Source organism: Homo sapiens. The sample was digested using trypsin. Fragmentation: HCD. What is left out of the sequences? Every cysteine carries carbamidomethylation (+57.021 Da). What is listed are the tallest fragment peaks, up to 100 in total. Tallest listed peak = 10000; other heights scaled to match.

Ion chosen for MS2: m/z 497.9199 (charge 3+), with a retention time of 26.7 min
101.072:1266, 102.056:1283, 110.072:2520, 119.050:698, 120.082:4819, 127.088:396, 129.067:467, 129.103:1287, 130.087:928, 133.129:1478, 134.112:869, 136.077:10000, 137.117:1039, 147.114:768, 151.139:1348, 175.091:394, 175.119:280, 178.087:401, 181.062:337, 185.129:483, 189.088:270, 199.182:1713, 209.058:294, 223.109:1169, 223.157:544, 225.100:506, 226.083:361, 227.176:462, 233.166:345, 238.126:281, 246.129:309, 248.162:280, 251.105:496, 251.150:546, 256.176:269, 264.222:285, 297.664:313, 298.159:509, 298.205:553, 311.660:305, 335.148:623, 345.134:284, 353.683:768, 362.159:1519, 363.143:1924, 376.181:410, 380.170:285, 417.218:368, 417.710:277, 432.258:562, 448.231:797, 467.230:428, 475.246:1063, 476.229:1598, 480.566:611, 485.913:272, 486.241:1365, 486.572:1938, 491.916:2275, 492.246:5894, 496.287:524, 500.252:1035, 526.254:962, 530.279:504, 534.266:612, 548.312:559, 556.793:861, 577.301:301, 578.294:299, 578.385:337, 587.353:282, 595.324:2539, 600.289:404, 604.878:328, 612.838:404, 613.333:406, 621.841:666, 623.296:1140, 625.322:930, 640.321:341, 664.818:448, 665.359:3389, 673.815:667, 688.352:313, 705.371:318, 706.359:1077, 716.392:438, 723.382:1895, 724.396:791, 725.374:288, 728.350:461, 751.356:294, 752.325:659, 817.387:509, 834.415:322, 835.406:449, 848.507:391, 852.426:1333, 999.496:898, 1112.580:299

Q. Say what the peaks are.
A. 147.114 (y1 +K), 432.258 (y3 +RE), 595.324 (y4 +Y), 723.382 (y5 +Q), 852.426 (y6 +E), 999.496 (y7 +F), 500.252 (y7++), 1112.580 (y8 +L), 556.793 (y8++), 625.322 (y9++ +H), 417.218 (y9+++), 380.170 (b3 +QNH), 640.321 (b5 +LF), 129.103 (y1-H2O), 130.087 (y1-NH3), 578.294 (y4-NH3), 705.371 (y5-H2O), 706.359 (y5-NH3), 353.683 (y5-NH3++), 834.415 (y6-H2O), 835.406 (y6-NH3), 417.710 (y6-H2O++), 225.100 (b2-H2O), 226.083 (b2-NH3), 362.159 (b3-H2O), 363.143 (b3-NH3), 475.246 (b4-H2O), 476.229 (b4-NH3), 238.126 (b4-H2O++), 623.296 (b5-NH3), 311.660 (b5-H2O++), 751.356 (b6-H2O), 376.181 (b6-H2O++), 600.289 (b9-NH3++), 101.072 (a1), 491.916 (p-H2O+++), 492.246 (p-NH3+++), 223.157 (internal HL-CO), 251.150 (internal HL), 448.231 (internal QYR), 102.056 (imm(E)), 110.072 (imm(H)), 120.082 (imm(F)), 136.077 (imm(Y))

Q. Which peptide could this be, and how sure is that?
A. QNHLFEQYREK - 99%